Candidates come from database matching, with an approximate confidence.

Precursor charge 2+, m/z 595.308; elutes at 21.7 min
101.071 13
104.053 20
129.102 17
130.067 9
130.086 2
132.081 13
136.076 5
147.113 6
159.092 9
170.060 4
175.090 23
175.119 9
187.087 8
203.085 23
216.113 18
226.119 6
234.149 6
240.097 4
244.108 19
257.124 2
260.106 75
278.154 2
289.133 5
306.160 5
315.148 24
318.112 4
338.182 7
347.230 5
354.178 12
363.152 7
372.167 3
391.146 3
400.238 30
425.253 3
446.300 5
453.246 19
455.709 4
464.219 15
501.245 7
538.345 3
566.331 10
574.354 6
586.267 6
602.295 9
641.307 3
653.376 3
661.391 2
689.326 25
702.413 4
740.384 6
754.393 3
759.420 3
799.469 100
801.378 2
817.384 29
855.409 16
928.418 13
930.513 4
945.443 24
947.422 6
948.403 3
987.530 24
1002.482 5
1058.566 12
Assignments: 101.071 (immonium Q) | 104.053 (immonium M) | 129.102 (y1-H2O) | 130.086 (y1-NH3) | 147.113 (y1) | 175.090 (a2) | 203.085 (b2) | 226.119 (int PQ) | 234.149 (y2) | 257.124 (int QQ) | 260.106 (b3) | 347.230 (y3) | 354.178 (int PQQ) | 363.152 (a4) | 391.146 (b4) | 400.238 (y7^2) | 446.300 (y4) | 453.246 (int PQQV) | 566.331 (int PQQVI) | 574.354 (y5) | 702.413 (y6) | 799.469 (y7) | 930.513 (y8) | 987.530 (y9) | 1058.566 (y10)
Leading candidate: MAGMPQQVISK (99%)
Elemental formula: C50H88N14O15S2; Calculated monoisotopic mass: 1188.5995 Da; Share of listed intensity explained: 56%; Source protein: DNA mismatch repair protein MutS (mutS, F0RD50); Protein positions: 786-796; Residues whose order the peaks leave open: none
Likely also present: GWQQSTYYR/2 at m/z 594.78, with 175.119 (y1) | 244.108 (b2) | 338.182 (y2) | 372.167 (b3) | 501.245 (y3) | 602.295 (y4) | 689.326 (y5) | 817.384 (y6) | 945.443 (y7)

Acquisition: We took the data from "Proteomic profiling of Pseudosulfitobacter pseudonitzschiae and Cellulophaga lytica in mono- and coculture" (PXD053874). Organisms in this study: Cellulophaga lytica and Pseudosulfitobacter pseudonitzschiae. Sample details: material: cells from agar colonies; medium: RMAR agar (1.2% agar). Digestion was done with trypsin. Spectra were acquired by HCD fragmentation; the instrument was Orbitrap Exploris 480.